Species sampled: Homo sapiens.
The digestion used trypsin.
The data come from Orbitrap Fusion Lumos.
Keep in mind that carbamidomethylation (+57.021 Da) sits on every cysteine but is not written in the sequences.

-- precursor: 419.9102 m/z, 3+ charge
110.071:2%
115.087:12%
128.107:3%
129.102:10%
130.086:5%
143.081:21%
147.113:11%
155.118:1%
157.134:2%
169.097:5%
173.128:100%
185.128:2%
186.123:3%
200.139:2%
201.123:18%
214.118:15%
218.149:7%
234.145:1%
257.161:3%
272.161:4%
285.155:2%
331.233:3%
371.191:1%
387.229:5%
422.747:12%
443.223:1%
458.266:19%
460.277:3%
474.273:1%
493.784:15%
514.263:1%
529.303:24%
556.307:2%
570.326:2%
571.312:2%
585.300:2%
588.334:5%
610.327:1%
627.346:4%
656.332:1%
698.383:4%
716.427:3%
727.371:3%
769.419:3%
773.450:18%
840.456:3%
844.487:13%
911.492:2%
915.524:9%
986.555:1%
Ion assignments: 147.113 y1 +K; 218.149 y2 +A; 331.233 y3 +L; 460.277 y4 +E; 588.334 y5 +Q; 716.427 y6 +K; 773.450 y7 +G; 387.229 y7²⁺; 844.487 y8 +A; 422.747 y8²⁺; 915.524 y9 +A; 458.266 y9²⁺; 986.555 y10 +A; 493.784 y10²⁺; 529.303 y11²⁺ +A; 201.123 b2 +SL; 272.161 b3 +A; 556.307 b12²⁺; 129.102 y1-H2O; 130.086 y1-NH3; 200.139 y2-H2O; 570.326 y5-H2O; 571.312 y5-NH3; 173.128 a2; 115.087 int. AA-CO; 143.081 int. AA; 157.134 int. LA-CO; 185.128 int. LA; 186.123 int. GK; 214.118 int. AAA; 257.161 int. KQ; 285.155 int. AAAA; 371.191 int. QEL; 443.223 int. GKQE
Suggested sequence: SLAAAAGKQELAK - 0.99
Modified residues: none; Monoisotopic mass: 1256.7089 Da; Bond coverage: 11 of 12